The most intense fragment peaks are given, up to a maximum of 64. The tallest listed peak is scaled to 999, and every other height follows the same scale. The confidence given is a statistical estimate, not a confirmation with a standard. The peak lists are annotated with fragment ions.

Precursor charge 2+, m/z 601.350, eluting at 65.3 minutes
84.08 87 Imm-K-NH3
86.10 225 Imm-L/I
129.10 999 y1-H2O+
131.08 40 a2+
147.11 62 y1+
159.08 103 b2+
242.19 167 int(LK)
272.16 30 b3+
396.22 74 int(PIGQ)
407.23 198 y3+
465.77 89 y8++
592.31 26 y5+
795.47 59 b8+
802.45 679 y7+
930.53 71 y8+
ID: SALKPIGQPYK
Est. probability: 99%
PTMs: none
Elemental formula: C56H92N14O15
Bond coverage: 6 of 10
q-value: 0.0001
From protein: Enoyl-[acyl-carrier-protein] reductase [NADH] (fabV, Q88E33)
Residues: 157-167
Protein's organism: Pseudomonas putida
Neutral mass: 1200.685 Da

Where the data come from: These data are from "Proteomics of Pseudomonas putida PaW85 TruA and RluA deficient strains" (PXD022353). Organism(s): Pseudomonas putida KT2440. Proteolytic enzyme: trypsin. Run on LTQ Orbitrap XL.